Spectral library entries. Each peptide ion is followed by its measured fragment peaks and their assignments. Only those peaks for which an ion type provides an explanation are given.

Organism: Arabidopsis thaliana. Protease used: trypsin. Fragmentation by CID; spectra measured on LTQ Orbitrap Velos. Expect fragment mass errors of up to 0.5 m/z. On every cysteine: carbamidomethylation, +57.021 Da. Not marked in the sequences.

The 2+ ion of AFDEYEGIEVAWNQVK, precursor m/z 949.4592
BEGIN PEAKS
(471.2 6.8%) y4-17
(488.3 25.5%) y4
(626.4 6.7%) b5
(674.4 55.9%) y5
(728.4 9.3%) y6-17
(745.4 87.1%) y6
(755.2 15.2%) b6
(794.3 10.4%) b7-18
(844.5 62.4%) y7
(897.4 10.1%) a8
(907.5 32.0%) b8-18
(955.4 9.2%) y8-18
(973.6 100.0%) y8
(1036.4 7.9%) b9-18
(1086.7 16.5%) y9
(1087.8 7.7%) y9 13C
(1135.6 9.6%) b10-18
(1143.6 79.9%) y10
(1144.8 6.9%) y10 13C
(1153.4 35.9%) b10
(1224.6 38.0%) b11
(1272.7 38.9%) y11
(1410.6 13.9%) b12
(1435.9 9.2%) y12
(1652.8 7.5%) b14
(1751.9 18.8%) b15
END PEAKS
Conf.: 99%

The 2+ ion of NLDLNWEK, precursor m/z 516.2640
BEGIN PEAKS
(200.1 21.0%) a2
(211.1 4.2%) b2-17
(228.1 18.3%) b2
(276.2 2.6%) y2
(343.2 7.8%) b3
(459.4 8.6%) y7^2
(462.2 6.7%) y3
(463.1 2.8%) y3 13C
(576.3 16.3%) y4
(577.3 3.2%) y4 13C
(689.4 26.7%) y5
(690.5 6.3%) y5 13C
(786.5 4.4%) y6-18
(804.5 100.0%) y6
(805.5 18.8%) y6 13C
END PEAKS
Conf.: 99%

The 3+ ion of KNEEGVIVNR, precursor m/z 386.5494
BEGIN PEAKS
(175.1 12.7%) y1
(194.7 10.6%) y3^2
(225.1 7.6%) b2-18
(251.3 62.9%) b4^2 or y4^2
(272.1 9.6%) y2-17
(289.2 30.7%) y2
(300.8 7.6%) y5^2
(329.4 14.4%) y6^2 or b6^2
(501.4 69.7%) y4
(502.4 28.8%) y4 13C
(558.3 32.5%) b5
(559.3 15.7%) b5 13C
(657.4 100.0%) b6 or y6
(770.4 11.3%) b7
END PEAKS
Conf.: 85%

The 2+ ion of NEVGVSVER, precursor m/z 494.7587
BEGIN PEAKS
(175.1 8.0%) y1
(216.1 6.9%) a2
(226.0 14.0%) b2-18
(244.1 30.7%) b2
(304.3 4.2%) y2
(325.2 3.8%) b3-18
(326.2 4.5%) b3-17
(343.2 36.1%) b3
(383.2 5.3%) b4-17
(400.3 8.4%) b4
(403.3 7.5%) y3
(569.4 21.4%) b6-17
(589.4 13.6%) y5
(646.4 100.0%) y6
(647.4 8.9%) y6 13C
(727.4 11.9%) y7-18
(728.3 15.9%) y7-17
(729.3 6.7%) y7-17 13C
(745.4 66.4%) y7
(746.4 6.6%) y7 13C
END PEAKS
Conf.: 99%